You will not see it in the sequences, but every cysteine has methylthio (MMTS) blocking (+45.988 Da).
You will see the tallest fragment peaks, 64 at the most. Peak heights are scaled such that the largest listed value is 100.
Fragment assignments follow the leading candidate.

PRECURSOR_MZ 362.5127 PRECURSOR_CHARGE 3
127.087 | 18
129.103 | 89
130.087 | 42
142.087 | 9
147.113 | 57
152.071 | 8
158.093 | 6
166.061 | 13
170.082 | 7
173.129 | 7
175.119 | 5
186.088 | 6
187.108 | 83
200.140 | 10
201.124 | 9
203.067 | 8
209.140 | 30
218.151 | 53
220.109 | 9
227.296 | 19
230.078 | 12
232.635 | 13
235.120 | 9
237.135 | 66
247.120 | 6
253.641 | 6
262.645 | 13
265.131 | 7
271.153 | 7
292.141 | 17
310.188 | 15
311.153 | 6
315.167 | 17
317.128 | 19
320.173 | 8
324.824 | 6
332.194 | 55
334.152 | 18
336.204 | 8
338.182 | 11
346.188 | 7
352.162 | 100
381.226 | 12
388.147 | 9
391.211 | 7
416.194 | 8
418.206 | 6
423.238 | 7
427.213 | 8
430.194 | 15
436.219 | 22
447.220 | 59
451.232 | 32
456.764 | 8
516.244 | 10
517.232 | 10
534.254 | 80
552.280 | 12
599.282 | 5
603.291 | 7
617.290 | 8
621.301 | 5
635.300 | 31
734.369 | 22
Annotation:
- b3, 352.162
- y1-H2O, 129.103
- a2, 187.108
- y5, 534.254
- internal-VH, 237.135
- y4, 447.220
- y1, 147.113
- y3, 332.194
- y2, 218.151
- y1-NH3, 130.087
- b4, 451.232
- y6, 635.300
- internal-VH-CO, 209.140
- y8^2, 436.219
- y7, 734.369
- b3-H2O, 334.152
- y3-NH3, 315.167
- y4-NH3, 430.194
- b5, 552.280
- internal-DN, 230.078
- internal-HVT, 338.182
- y5-H2O, 516.244
- y2-H2O, 200.140
- y5-NH3, 517.232
- y2-NH3, 201.124
- internal-SDNA, 388.147
- y6-H2O, 617.290
- internal-HVT-H2O, 320.173
- y8-H2O^2, 427.213
- internal-SD, 203.067
- internal-VHV, 336.204
- a4, 423.238
- internal-NA-CO, 158.093
- internal-NA, 186.088
- b6-H2O^2, 311.153
- b6-H2O, 621.301
Possible peptides:
1. DVHVTSDNAK	99%
Chemical formula: C44H72N14O18 | Error: +1.3 ppm | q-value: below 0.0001 | Order taken from the database: D1-V2

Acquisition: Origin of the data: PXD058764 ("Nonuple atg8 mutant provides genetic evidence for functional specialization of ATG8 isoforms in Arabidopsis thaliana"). The material is from Arabidopsis thaliana. Sample details: strain: Col-0; material: seedlings, 7-day-old; extract: streptavidin pull-down of biotinylated proteins, on-bead trypsin digest. Peptides were generated by digestion with trypsin. Acquisition: HCD on Orbitrap Exploris 480.